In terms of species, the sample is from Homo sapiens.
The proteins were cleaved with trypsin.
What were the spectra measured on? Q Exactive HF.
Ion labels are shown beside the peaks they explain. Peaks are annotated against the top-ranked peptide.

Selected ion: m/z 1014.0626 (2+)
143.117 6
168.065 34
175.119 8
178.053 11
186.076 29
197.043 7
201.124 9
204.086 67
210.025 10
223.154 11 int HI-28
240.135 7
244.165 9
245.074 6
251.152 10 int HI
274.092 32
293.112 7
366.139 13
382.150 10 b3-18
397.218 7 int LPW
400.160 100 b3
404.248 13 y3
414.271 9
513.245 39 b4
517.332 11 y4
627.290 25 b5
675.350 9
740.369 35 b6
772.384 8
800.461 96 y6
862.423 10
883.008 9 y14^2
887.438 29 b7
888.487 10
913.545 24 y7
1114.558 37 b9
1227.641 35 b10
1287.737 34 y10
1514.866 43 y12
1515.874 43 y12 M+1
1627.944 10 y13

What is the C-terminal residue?
That is lysine (K).

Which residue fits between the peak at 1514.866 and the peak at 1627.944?
A difference of 113.078 is observed; it matches leucine or isoleucine (L/I), residue mass 113.084.

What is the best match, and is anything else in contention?
* DFHINLFQVLPWLKEK: 0.99

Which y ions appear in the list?
y3, y4, y6, y7, y10, y12, y13 and y14.

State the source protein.
Complement factor B (CFB, P00751), residues 740 to 755.

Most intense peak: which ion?
Ion b3 is the peak at m/z 400.160: the first 3 residues (DFH), charge 1+.